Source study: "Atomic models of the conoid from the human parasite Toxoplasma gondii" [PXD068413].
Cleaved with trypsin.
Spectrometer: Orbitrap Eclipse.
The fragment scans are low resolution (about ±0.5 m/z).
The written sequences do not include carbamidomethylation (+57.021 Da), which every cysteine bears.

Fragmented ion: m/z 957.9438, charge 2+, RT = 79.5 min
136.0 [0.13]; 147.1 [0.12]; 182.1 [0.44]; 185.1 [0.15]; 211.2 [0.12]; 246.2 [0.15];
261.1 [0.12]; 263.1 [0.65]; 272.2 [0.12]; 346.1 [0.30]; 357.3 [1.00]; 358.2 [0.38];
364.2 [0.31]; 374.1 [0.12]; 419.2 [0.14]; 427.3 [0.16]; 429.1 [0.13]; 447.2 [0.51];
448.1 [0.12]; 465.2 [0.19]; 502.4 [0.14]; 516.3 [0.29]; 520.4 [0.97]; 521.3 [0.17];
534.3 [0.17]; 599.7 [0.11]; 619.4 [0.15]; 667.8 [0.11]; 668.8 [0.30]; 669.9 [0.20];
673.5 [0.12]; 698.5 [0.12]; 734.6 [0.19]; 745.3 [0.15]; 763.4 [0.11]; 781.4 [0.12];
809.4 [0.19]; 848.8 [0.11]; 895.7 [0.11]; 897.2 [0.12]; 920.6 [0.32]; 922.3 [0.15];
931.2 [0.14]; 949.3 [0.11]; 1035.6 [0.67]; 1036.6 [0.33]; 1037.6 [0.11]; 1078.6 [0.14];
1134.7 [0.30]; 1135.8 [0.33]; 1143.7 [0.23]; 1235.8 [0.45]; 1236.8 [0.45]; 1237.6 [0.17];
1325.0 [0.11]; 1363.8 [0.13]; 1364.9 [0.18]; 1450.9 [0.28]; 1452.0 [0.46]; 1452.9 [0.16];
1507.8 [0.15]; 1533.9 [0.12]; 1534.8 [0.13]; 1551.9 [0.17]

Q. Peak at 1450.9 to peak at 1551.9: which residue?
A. A difference of 101.0 is observed; it matches threonine (T), residue mass 101.0.

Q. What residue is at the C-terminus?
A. That is lysine (K).

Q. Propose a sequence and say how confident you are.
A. DM[Oxidation]TTSQTVDWDVYPLK [99%]

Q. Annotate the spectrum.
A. 136.0: Imm-Y | 147.1: y1 | 263.1: b2 | 346.1: b3-H2O | 357.3: y3 | 364.2: b3 | 447.2: b4-H2O | 448.1: b4-H2O iso1 | 465.2: b4 | 502.4: y4-H2O | 520.4: y4 | 521.3: y4 iso1 | 534.3: b5-H2O | 619.4: y5 | 734.6: y6 | 763.4: b7-H2O | 781.4: b7 | 920.6: y7 | 949.3: p-H2O++ | 1035.6: y8 | 1036.6: y8 iso1 | 1134.7: y9 | 1235.8: y10 | 1363.8: y11 | 1450.9: y12 | 1533.9: y13-H2O | 1534.8: y13-NH3 | 1551.9: y13

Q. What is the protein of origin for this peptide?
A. Uncharacterized protein (TGME49_238380, A0A125YKM9), residues 393 to 408.